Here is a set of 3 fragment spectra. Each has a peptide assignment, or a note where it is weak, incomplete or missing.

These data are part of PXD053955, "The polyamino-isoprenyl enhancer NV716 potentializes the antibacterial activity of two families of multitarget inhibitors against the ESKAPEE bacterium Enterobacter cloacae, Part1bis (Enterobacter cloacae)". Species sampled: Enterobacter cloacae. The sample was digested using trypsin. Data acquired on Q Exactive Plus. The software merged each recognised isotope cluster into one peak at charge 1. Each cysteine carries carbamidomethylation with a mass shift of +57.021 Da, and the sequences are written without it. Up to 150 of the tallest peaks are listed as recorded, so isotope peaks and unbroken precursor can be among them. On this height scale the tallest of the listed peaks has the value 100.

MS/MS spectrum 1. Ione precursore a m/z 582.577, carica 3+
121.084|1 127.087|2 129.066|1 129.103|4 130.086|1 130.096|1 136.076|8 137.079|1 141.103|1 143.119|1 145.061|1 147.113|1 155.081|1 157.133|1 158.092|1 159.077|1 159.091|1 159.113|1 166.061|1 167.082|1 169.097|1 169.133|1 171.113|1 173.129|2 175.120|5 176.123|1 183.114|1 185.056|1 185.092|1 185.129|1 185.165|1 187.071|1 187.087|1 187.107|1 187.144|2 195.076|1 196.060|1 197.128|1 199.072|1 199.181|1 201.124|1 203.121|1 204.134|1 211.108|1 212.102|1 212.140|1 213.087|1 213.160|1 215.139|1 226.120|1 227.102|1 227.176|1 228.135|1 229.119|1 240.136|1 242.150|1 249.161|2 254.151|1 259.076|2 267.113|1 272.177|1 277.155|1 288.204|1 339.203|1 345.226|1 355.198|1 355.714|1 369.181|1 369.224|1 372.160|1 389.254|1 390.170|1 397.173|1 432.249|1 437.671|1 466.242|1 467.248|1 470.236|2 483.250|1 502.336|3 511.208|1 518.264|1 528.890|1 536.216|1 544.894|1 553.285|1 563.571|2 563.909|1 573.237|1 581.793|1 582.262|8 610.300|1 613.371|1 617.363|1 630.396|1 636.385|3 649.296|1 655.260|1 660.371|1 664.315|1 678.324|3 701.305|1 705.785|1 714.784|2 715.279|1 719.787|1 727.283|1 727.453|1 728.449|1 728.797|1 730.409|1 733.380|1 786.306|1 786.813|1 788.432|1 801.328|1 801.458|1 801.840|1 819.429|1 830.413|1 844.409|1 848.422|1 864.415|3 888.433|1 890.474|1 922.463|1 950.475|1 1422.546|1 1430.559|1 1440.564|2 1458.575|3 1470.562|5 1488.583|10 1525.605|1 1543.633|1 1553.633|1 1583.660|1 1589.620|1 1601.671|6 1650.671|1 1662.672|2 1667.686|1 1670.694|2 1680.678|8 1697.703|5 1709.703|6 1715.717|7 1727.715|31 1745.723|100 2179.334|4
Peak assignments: no assignments
Top hit: not identified

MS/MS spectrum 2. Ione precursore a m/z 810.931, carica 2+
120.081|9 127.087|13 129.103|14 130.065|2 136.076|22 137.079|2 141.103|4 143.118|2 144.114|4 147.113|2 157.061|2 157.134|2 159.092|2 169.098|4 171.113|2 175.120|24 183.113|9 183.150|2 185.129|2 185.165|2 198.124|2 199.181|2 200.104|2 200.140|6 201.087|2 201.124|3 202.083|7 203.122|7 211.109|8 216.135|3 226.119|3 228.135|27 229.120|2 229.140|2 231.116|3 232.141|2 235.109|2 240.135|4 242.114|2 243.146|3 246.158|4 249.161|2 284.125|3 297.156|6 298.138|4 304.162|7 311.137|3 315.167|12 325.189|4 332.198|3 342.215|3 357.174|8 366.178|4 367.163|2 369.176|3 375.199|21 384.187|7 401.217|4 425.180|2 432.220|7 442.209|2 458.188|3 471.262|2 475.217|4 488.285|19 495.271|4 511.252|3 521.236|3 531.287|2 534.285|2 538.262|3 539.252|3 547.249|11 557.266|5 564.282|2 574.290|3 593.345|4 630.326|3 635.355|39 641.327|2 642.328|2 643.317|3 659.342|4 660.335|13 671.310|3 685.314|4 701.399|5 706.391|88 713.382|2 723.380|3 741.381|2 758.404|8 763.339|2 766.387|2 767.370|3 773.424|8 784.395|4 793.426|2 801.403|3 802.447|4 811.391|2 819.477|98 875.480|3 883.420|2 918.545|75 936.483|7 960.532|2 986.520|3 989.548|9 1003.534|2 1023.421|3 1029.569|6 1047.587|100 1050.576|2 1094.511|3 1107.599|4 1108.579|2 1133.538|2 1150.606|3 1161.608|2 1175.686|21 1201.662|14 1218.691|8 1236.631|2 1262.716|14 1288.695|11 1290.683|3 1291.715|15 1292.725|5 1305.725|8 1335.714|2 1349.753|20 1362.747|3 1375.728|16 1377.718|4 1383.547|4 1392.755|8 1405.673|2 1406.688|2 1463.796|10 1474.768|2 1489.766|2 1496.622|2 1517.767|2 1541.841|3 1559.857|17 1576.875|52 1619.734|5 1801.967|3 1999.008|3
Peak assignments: no assignments
Top hit: none found

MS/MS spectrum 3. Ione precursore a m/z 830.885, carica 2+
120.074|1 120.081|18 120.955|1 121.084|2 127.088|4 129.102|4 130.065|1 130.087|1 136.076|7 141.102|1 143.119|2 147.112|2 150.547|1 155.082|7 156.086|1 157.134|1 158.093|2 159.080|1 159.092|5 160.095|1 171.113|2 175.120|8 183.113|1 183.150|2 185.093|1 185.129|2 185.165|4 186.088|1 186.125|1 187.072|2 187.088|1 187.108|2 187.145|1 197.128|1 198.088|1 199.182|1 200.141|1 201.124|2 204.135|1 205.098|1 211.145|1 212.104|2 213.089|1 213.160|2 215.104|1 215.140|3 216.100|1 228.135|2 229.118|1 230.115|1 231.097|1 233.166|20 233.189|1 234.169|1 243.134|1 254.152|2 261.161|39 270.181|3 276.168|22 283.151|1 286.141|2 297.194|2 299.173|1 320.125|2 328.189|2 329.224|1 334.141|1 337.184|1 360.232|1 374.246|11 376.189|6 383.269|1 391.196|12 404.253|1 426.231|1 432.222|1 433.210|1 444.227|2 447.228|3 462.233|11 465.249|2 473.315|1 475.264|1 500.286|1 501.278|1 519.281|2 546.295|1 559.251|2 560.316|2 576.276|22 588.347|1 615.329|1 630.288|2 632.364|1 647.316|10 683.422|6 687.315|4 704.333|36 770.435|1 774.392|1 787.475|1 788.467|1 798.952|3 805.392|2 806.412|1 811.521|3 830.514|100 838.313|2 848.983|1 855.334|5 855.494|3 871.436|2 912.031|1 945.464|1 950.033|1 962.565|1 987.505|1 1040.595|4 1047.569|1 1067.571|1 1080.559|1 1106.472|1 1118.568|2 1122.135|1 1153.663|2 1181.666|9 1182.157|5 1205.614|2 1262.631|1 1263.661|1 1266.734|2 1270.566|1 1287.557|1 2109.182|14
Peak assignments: no assignments
Top hit: unknown